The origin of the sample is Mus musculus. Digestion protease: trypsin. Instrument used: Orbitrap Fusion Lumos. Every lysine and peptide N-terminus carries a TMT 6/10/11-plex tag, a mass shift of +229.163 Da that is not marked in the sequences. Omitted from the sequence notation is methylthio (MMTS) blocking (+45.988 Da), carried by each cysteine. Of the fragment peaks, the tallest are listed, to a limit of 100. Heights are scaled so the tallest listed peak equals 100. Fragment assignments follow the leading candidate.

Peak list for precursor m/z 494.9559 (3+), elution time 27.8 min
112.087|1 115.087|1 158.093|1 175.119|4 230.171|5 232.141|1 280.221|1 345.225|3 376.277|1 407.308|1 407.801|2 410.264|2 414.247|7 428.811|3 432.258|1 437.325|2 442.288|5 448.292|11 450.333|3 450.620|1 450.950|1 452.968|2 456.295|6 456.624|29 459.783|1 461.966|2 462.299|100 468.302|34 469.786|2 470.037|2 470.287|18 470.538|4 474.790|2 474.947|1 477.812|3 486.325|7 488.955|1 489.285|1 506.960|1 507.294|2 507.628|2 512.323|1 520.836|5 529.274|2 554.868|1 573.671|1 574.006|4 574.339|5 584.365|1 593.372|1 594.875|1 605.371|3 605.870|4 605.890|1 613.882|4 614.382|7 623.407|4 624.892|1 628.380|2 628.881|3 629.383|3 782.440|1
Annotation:
175.119,y1
232.141,y2
345.225,y3
428.811,b3^2
486.325,b4^2
158.093,y1-NH3
414.247,y4-H3PO4
529.274,y5-H3PO4
477.812,b4-NH3^2
520.836,b5-H3PO4^2
605.890,b7-H3PO4^2
462.299,prec-H3PO4^3
488.955,prec-H2O^3
489.285,prec-NH3^3
112.087,imm R-NH3
230.171,cleaved tag
ID: KLRDS[Phospho]LGR
Estimated confidence: 0.99
Mods: phosphorylation on S5
Precursor mass error: -1.8 ppm
Backbone bonds with an ion: 5 of 7
Source protein: Complex I assembly factor ACAD9, mitochondrial (Acad9, Q8JZN5)
Protein positions: 474-481
Organism: Mus musculus
Precursor neutral mass: 1481.846 Da